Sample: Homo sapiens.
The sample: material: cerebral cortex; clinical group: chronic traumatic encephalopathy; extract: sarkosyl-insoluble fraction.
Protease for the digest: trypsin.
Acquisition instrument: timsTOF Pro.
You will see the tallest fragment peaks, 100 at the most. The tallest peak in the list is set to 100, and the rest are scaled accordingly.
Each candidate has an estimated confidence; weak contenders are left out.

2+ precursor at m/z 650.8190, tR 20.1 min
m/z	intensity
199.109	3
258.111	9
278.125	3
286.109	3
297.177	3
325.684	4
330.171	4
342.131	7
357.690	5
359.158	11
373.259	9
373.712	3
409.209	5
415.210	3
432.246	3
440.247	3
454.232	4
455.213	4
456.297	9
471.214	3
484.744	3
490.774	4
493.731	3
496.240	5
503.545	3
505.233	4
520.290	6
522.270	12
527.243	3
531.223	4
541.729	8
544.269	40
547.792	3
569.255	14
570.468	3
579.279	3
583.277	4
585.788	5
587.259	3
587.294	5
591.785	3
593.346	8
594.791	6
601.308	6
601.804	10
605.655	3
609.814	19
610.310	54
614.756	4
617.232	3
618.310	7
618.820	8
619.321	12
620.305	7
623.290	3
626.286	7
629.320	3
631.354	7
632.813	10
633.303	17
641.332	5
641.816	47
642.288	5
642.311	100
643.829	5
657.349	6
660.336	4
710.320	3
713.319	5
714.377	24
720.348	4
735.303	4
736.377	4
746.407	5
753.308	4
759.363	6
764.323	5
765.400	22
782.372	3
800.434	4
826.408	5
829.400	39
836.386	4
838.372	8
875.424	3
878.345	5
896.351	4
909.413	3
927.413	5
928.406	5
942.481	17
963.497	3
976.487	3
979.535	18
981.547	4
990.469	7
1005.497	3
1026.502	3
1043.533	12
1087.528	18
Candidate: QETLDGHM[Oxidation]VVR
ID confidence: 0.99
Elemental formula: C53H89N17O19S
Theoretical neutral mass: 1299.6241 Da
Matched intensity: 47%
Bond coverage: 7 of 10
Source protein: Neural cell adhesion molecule 1 (NCAM1, P13591)
Organism: Homo sapiens
Observed mass: 1299.623 Da
Order taken from the database: Q1-E2, V9-R11
Marked peaks: {"y3": 373.259, "y4": 520.290, "y5": 657.349, "y6": 714.377, "y6^2+": 357.690, "y7": 829.400, "y7^2+": 415.210, "y8": 942.481, "y9": 1043.533, "y9^2+": 522.270, "b2": 258.111, "b3": 359.158, "b5": 587.259, "y4-CH4SO": 456.297, "y7-CH4SO": 765.400, "y9-CH4SO": 979.535, "y9-NH3": 1026.502, "b3-NH3": 342.131, "b4-H2O": 454.232, "b4-NH3": 455.213, "b5-H2O": 569.255, "b6-H2O": 626.286, "b7-NH3": 764.323, "b9-H2O^2+": 505.233, "p-CH4SO^2+": 618.820, "p-H2O^2+": 641.816, "p-NH3^2+": 642.311}